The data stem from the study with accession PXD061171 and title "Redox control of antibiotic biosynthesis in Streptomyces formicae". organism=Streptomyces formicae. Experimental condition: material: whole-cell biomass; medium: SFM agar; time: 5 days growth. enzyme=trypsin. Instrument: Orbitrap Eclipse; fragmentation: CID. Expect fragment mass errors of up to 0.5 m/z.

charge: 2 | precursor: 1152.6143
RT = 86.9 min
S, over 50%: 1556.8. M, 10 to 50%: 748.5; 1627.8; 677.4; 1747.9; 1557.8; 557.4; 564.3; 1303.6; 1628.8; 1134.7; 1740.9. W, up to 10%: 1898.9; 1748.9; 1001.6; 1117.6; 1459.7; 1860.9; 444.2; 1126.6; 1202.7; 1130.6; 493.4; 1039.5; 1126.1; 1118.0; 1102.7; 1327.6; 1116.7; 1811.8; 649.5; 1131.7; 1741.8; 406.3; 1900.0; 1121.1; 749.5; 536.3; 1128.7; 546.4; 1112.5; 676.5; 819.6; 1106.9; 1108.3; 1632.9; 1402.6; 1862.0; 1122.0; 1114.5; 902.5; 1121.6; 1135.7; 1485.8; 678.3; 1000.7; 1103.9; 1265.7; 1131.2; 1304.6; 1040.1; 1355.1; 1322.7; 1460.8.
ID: (+304.21)-TSAIAPGVTYGYFDIPTAR
Reliability: 99%
Elemental formula: C100[13C]7H163N23[15N]2O31
Theoretical neutral mass: 2303.2122 Da
Mass error: +0.8 ppm
Protein's organism: Streptomyces formicae
Fragment ions:
406.3 → b1
444.2 → y4
493.4 → b2
536.3 → a3
546.4 → b3-18
557.4 → y5
564.3 → b3
649.5 → a4
677.4 → b4
678.3 → b4 iso1
748.5 → b5
749.5 → b5 iso1
819.6 → y7
902.5 → b7
1001.6 → b8
1039.5 → y9
1102.7 → b9
1202.7 → y10
1265.7 → b10
1303.6 → y11
1322.7 → b11
1402.6 → y12
1459.7 → y13
1460.8 → y13 iso1
1485.8 → b12
1556.8 → y14
1557.8 → y14 iso1
1627.8 → y15
1628.8 → y15 iso1
1632.9 → b13
1740.9 → y16
1741.8 → y16 iso1
1747.9 → b14
1748.9 → b14 iso1
1811.8 → y17
1860.9 → b15
1862.0 → b15 iso1
1898.9 → y18
1900.0 → y18 iso1